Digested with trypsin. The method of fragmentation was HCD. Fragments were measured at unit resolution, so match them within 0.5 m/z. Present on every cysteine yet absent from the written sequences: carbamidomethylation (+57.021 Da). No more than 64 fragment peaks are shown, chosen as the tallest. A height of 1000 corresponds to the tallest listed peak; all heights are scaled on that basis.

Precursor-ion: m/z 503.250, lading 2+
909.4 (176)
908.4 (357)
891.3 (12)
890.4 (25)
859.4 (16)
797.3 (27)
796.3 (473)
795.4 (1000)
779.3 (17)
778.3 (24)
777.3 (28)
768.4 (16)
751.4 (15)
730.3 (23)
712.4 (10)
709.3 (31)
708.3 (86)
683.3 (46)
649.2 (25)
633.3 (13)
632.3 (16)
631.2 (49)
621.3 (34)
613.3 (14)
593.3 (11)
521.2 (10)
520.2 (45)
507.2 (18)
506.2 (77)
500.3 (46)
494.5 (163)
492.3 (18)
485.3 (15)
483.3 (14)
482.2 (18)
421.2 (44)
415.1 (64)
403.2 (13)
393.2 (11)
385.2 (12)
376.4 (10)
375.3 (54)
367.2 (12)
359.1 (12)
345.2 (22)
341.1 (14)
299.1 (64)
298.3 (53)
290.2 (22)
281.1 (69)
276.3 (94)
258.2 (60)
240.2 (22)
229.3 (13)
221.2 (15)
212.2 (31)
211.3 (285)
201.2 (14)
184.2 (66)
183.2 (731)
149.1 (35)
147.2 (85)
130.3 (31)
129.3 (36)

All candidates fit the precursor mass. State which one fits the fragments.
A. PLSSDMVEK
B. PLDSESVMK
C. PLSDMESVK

A: PLSSDMVEK.

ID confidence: secure
Assigned peaks:
y1-H2O+: 129.3
y1+: 147.2
a2+: 183.2
b2+: 211.3
y2-H2O+: 258.2
y2+: 276.3
b3+: 298.3
y3+: 375.3
y3+ isotope: 376.4
prec-H2O++: 494.5
b5+: 500.3
y4+: 506.2
y4+ isotope: 507.2
y5+: 621.3
b6+: 631.2
b6+ isotope: 632.3
y6+: 708.3
y6+ isotope: 709.3
b7+: 730.3
y7-H2O+: 777.3
y7+: 795.4
y7+ isotope: 796.3
y8-H2O+: 890.4
y8-H2O+ isotope: 891.3
y8+: 908.4
y8+ isotope: 909.4